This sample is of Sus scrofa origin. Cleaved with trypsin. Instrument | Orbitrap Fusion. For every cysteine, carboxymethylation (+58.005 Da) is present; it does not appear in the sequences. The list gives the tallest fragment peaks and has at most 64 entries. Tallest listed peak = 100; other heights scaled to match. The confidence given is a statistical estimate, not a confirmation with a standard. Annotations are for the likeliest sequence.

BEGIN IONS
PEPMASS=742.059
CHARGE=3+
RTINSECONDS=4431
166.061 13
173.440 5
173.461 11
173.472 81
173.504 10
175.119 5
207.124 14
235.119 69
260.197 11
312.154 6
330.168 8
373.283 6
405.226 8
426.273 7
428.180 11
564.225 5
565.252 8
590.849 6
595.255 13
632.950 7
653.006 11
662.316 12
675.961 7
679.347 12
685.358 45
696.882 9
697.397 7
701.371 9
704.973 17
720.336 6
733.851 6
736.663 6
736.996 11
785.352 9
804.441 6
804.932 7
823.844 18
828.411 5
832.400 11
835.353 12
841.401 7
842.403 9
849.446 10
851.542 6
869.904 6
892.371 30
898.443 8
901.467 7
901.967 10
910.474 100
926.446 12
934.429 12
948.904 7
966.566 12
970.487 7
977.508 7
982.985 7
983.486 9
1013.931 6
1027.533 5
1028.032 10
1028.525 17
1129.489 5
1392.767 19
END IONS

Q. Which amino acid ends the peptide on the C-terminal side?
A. Lysine (K).

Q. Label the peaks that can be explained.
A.
260.197: y2 +LK
373.283: y3 +L
851.542: y7
426.273: y7++
966.566: y8 +D
590.849: y10++ +TI
1392.767: y12 +PD
696.882: y12++
804.441: y14++ +SQ
910.474: y16++ +PD
653.006: y17+++ +H
1027.533: y18++ +P
685.358: y18+++
405.226: b4
832.400: b8
869.904: b16++
926.446: b17++ +L
982.985: b18++ +L
901.467: y16-H2O++
901.967: y16-NH3++
970.487: y17-NH3++
312.154: internal-DTI-H2O
330.168: internal-DTI
428.180: internal-PDSQ
983.486: b18++ isotope
1028.032: y18++ isotope
1028.525: y18++ 2nd isotope

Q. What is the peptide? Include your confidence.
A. AVPHPDSQPDTIDHDLLLLK (prob. 99%)